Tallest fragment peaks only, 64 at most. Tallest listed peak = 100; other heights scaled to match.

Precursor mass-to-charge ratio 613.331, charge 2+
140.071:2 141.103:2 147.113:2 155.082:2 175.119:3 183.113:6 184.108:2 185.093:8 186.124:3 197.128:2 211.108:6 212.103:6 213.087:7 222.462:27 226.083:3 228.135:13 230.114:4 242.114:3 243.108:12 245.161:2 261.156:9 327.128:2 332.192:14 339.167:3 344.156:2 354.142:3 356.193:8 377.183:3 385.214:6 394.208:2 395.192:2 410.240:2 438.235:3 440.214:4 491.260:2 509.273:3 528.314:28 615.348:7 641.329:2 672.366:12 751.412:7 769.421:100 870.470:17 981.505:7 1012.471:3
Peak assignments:
m/z 147.113: y1 +K
m/z 261.156: y3 +GG
m/z 332.192: y4 +A
m/z 528.314: y6 +PV
m/z 615.348: y7 +S
m/z 672.366: y8 +G
m/z 769.421: y9 +P
m/z 385.214: y9 2+
m/z 870.470: y10 +T
m/z 228.135: b2 +LN
m/z 356.193: b3 +Q
m/z 186.124: y2-H2O
m/z 751.412: y9-H2O
m/z 981.505: y11-NH3
m/z 211.108: b2-NH3
m/z 339.167: b3-NH3
m/z 440.214: b4-NH3
m/z 155.082: internal PG
m/z 185.093: internal SP
m/z 197.128: internal PV
m/z 212.103: internal QT-H2O
m/z 230.114: internal QT
m/z 242.114: internal PGS
m/z 243.108: internal NQ
m/z 344.156: internal NQT
m/z 438.235: internal PGSPV
m/z 509.273: internal PGSPVA
Likeliest peptide: LNQTPGSPVAGGK
How sure: 0.99
Elemental formula: C52H88N16O18; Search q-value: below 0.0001; Protein match: 2-carboxy-D-arabinitol-1-phosphatase (KK1_022287, A0A151TNM6); Taxon: Cajanus cajan; Residues the ladder does not order: L1-N2, P8-V9

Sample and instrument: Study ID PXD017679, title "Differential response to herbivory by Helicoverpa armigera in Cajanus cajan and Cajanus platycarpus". Taxon: Cajanus cajan. Sample conditions: material: leaf. Digestion was done with trypsin. Spectra from Q Exactive HF.